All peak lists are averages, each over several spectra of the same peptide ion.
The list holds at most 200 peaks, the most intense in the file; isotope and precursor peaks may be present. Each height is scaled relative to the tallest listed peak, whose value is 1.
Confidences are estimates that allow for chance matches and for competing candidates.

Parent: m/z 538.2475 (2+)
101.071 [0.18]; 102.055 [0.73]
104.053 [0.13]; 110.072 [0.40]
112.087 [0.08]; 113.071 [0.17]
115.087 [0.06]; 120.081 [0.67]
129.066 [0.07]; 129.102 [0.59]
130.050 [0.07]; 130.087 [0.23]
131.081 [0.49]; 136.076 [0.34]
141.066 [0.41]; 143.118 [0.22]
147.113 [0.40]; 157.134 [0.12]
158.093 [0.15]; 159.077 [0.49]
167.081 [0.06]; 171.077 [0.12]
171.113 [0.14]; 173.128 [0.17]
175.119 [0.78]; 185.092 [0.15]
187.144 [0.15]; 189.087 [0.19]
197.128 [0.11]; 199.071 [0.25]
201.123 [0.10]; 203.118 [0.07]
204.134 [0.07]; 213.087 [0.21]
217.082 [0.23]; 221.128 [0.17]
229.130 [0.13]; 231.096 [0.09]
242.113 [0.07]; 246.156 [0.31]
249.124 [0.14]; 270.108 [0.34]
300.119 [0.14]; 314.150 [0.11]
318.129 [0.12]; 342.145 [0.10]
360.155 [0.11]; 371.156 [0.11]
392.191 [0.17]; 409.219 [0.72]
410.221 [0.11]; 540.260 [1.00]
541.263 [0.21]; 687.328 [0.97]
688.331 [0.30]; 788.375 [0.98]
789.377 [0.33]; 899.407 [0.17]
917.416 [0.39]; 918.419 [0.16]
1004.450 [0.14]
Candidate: ASETFMYAR
Confidence: near certain
PTMs: none; Monoisotopic mass: 1074.4804 Da; Share of listed intensity explained: 75%; Protein: Thiosulfate sulfurtransferase YnjE (ynjE, P78067); Position in protein: 391-399; Organism: Escherichia coli
Labelled peaks:
- y1 +R, 175.119
- y2 +A, 246.156
- y3 +Y, 409.219
- y4 +M, 540.260
- y5 +F, 687.328
- y6 +T, 788.375
- y7 +E, 917.416
- y8 +S, 1004.450
- b2 +AS, 159.077
- y1-NH3, 158.093
- y2-NH3, 229.130
- y3-NH3, 392.191
- y7-H2O, 899.407
- b2-H2O, 141.066
- b3-H2O, 270.108
- b4-H2O, 371.156
- a2, 131.081
- internal SE-CO, 189.087
- internal SE-H2O, 199.071
- internal ET-H2O, 213.087
- internal SE, 217.082
- internal TF-CO, 221.128
- internal ET, 231.096
- internal TF, 249.124
- internal SET-H2O, 300.119
- internal SET, 318.129
- imm(E), 102.055
- imm(M), 104.053
- imm(R-NH3), 112.087
- imm(F), 120.081
- imm(Y), 136.076
- y3 iso1, 410.221
- y4 iso1, 541.263
- y5 iso1, 688.331
- y6 iso1, 789.377
- y7 iso1, 918.419

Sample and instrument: The sample analysed here came from Escherichia coli. Ion dissociation was performed by HCD.